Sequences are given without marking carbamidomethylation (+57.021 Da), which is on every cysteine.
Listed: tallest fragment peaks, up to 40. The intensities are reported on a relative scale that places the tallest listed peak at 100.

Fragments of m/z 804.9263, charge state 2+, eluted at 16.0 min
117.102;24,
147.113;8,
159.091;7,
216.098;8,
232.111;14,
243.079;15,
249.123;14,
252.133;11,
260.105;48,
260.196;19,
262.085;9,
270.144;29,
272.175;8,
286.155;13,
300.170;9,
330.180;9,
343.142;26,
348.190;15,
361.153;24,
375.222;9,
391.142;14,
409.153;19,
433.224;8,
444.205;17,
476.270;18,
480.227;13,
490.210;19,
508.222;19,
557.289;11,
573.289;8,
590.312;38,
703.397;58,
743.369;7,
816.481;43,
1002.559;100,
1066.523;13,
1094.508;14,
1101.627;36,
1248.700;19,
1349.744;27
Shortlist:
#1 VCTFVWILNTDLK (prob. 99%)
PTMs: only the fixed ones
Formula: C75H117N17O20S
Mass error: -0.1 ppm
Share of listed intensity explained: 85%
Bond coverage: 11 of 12
Order taken from the database: V1-C2
Labelled peaks:
147.113 → y1
159.091 → Imm-W
216.098 → int. NT
232.111 → a2
249.123 → int. TF
260.105 → b2
260.196 → y2
262.085 → int. CT
272.175 → int. WI-CO
286.155 → int. VW
300.170 → int. WI
330.180 → int. TFV-H2O
343.142 → b3-H2O
348.190 → int. TFV
361.153 → b3
375.222 → y3
391.142 → int. CTF-H2O
409.153 → int. CTF
433.224 → int. FVW
444.205 → int. LNTD
476.270 → y4
480.227 → a4
490.210 → b4-H2O
508.222 → b4
573.289 → y5-NH3
590.312 → y5
703.397 → y6
816.481 → y7
1002.559 → y8
1101.627 → y9
1248.700 → y10
1349.744 → y11

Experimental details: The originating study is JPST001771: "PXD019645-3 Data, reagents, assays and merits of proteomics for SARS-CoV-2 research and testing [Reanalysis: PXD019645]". For digestion, trypsin was used. The data come from Orbitrap Fusion Lumos.